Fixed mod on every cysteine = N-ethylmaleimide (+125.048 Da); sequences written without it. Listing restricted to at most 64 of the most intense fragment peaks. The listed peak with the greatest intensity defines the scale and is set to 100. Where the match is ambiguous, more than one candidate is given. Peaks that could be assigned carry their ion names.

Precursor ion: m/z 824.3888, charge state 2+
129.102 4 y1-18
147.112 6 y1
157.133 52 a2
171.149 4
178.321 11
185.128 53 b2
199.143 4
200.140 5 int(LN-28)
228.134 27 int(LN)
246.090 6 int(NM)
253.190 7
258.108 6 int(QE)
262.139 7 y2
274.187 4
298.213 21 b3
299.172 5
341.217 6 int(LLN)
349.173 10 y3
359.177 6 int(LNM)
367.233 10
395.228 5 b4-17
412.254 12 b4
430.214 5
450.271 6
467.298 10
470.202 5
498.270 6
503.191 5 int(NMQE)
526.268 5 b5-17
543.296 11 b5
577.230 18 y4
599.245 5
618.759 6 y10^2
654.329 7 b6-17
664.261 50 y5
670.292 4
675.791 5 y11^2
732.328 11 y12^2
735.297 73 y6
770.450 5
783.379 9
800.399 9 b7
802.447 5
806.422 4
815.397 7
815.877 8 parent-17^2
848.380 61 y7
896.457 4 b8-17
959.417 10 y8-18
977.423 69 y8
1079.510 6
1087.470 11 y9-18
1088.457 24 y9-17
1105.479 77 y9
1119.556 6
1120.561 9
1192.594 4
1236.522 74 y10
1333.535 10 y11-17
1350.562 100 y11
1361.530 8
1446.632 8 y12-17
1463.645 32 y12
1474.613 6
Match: ALLNMQEIASCSDK [99%]
Modified residues: only the fixed ones; Mass error: -0.8 ppm; Backbone bonds with an ion: 12 of 13; Residues the ladder does not order: A1-L2

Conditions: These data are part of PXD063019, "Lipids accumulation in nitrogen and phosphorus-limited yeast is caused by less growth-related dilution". Species in the dataset: Yarrowia lipolytica and Rhodotorula toruloides. Experimental condition: strain: IFO0880; material: cells; method: label-free data-dependent acquisition, Orbitrap Fusion Lumos. Proteins were subjected to digestion with trypsin. How were the ions fragmented? By HCD.